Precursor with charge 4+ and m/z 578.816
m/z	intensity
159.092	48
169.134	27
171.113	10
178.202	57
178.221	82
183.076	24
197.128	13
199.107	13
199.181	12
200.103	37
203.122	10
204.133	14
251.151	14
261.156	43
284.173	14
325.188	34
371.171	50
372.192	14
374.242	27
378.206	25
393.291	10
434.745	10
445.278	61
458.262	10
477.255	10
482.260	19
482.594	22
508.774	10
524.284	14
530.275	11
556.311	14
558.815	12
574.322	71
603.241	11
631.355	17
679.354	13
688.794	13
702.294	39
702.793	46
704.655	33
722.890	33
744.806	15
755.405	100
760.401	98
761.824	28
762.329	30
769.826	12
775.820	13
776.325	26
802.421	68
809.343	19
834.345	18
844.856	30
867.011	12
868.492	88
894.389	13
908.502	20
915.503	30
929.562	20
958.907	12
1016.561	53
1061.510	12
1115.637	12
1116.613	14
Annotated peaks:
- b6, 755.405
- b7, 868.492
- precursor-H2O++++, 574.322
- y7, 802.421
- y9, 1016.561
- y13++, 722.890
- y8, 915.503
- b6++, 378.206
- y13+++ isotope, 482.594
- y13+++, 482.260
- y5, 631.355
- y2, 284.173
- y10, 1115.637
- y8++, 458.262
- b7++, 434.745
- y9++, 508.774
Suggested sequence: LQRIEDLPTMVTLGNSFLHK [highly likely, 90%]
Mods: none
Intensity explained: 33%
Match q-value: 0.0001

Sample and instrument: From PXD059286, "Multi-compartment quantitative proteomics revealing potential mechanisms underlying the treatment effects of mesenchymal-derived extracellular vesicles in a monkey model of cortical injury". Organism of origin: Macaca mulatta. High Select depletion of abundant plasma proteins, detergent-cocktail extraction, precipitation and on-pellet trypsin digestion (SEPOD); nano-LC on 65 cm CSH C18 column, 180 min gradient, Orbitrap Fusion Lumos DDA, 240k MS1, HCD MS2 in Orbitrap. Sample details: material: depleted plasma; health: cortical injury of primary motor cortex; time: 14 days after injury (before second infusion). Digest: trypsin. The instrument was Orbitrap Fusion Lumos, and the fragmentation method was HCD.